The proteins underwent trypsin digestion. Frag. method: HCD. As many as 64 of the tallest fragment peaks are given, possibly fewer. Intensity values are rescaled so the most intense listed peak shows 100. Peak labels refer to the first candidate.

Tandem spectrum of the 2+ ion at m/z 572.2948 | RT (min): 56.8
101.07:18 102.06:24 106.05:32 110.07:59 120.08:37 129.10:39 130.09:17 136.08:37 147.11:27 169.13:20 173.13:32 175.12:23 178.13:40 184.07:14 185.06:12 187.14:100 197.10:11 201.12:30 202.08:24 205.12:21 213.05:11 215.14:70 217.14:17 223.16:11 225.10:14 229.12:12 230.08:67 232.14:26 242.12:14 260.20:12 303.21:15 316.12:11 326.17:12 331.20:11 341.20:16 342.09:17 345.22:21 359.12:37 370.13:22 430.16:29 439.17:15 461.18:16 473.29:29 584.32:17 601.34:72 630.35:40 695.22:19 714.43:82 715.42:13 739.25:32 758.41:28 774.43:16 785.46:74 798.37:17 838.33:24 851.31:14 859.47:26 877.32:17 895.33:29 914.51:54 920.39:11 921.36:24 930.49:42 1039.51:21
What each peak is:
175.12: y(1) +R
232.14: y(2) +G
345.22: y(3) +L
473.29: y(4) +Q
601.34: y(5) +Q
714.43: y(6) +L
785.46: y(7) +A
914.51: y(8) +E
230.08: b(2) +ND
359.12: b(3) +E
430.16: b(4) +A
584.32: y(5)-NH3
213.05: b(2)-NH3
342.09: b(3)-NH3
202.08: a(2)
316.12: DEA internal
101.07: immonium Q
102.06: immonium E
Proposed peptide: NDEALQQLGR
Chance of being right: 99%
Could also be: none
Modified residues: none
Molecular formula: C46H78N16O18
Theoretical neutral mass: 1142.5680 Da
Precursor error: +6.2 ppm
Explained intensity: 35%
Backbone bonds with an ion: 8 of 9
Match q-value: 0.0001
Precursor neutral mass: 1142.575 Da
Order taken from the database: N1-D2